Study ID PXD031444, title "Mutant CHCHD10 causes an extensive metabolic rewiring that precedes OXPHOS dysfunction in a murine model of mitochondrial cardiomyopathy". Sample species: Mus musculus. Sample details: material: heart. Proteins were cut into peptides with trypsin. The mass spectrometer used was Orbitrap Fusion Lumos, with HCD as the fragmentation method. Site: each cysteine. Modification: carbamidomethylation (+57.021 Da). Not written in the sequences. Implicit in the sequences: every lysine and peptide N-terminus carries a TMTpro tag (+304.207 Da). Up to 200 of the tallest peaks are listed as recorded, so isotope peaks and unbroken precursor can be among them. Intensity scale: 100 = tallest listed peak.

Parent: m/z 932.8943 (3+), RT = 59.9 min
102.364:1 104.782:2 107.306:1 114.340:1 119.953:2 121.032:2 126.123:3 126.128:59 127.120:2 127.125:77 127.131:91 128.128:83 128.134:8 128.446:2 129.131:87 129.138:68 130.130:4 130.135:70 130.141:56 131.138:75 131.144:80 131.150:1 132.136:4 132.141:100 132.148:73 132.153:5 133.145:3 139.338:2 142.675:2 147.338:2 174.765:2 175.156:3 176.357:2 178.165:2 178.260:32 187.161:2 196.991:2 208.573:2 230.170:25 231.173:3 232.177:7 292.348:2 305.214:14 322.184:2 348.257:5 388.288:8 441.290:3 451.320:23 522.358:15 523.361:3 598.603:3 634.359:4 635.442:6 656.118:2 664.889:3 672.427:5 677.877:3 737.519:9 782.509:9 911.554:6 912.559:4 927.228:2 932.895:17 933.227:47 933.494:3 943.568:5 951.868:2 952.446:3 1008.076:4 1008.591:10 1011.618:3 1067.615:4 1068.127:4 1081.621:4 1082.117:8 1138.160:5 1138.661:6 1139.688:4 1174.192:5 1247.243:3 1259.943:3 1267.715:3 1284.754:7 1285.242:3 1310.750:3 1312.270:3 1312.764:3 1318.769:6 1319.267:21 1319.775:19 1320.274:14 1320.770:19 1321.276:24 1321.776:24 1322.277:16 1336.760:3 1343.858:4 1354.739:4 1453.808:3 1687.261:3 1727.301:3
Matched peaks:
  451.320 y1
  522.358 y2
  635.442 y3
  782.509 y4
  911.554 y5
  1343.858 y6
  672.427 y6^2+
  737.519 b1
  441.290 b3^2+
  1267.715 b6
  634.359 b6^2+
  1354.739 b7
  677.877 b7^2+
  1453.808 b8
  943.568 b9^2+
  1008.076 b10^2+
  1081.621 b11^2+
  1138.160 b12^2+
  932.895 precursor^3+
  305.214 whole tag
  126.123 tag reporter
  126.128 tag reporter
  127.120 tag reporter
  127.125 tag reporter
  127.131 tag reporter
  128.128 tag reporter
  128.134 tag reporter
  129.131 tag reporter
  129.138 tag reporter
  130.130 tag reporter
  130.135 tag reporter
  130.141 tag reporter
  131.138 tag reporter
  131.144 tag reporter
  131.150 tag reporter
  132.136 tag reporter
  132.141 tag reporter
  132.148 tag reporter
  132.153 tag reporter
  133.145 tag reporter
  523.361 y2 isotope
  912.559 y5 isotope
  933.227 precursor^3+ isotope
  1082.117 b11^2+ isotope
  1138.661 b12^2+ isotope
Call: KGSEQESVKEFLAK (prob. 99%)
Formula: C101[13C]28H214N22[15N]8O36
Precursor error: +2.6 ppm
Share of listed intensity explained: 77%
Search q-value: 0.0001
Species: Mus musculus